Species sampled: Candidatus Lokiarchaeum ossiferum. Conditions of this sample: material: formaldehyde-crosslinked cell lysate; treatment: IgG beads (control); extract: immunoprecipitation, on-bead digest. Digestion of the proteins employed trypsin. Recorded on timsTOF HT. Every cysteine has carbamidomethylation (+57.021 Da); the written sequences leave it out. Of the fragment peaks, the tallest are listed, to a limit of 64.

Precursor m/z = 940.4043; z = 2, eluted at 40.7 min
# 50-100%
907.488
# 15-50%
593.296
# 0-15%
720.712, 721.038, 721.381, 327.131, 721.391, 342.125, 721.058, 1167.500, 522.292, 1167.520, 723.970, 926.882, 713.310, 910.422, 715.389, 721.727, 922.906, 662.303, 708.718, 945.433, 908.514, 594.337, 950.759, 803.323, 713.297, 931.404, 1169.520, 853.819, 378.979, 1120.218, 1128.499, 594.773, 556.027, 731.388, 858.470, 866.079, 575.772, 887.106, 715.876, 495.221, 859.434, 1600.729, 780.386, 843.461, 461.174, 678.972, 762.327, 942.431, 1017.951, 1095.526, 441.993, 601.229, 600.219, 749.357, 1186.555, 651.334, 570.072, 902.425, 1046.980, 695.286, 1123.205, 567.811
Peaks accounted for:
342.13: b3
522.29: y4
600.22: b5
651.33: y5
695.29: b6-H2O
713.30: b6
780.39: y6
931.40: parent-H2O++
1167.50: y9
First choice: PDEEEIEEEEEFVEK
ID confidence: good, 90%
PTMs: none; Mass error: +2.4 ppm; Explained intensity: 11%; Bond coverage: 6 of 14; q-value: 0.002; Source protein: Uncharacterized protein (NEF87_001104, A0ABY6HQR5); Protein positions: 3-17; Species: Candidatus Lokiarchaeum; Precursor neutral mass: 1878.794 Da; Termini: one end was not made by the enzyme; Residues whose order the peaks leave open: P1-E3, F12-K15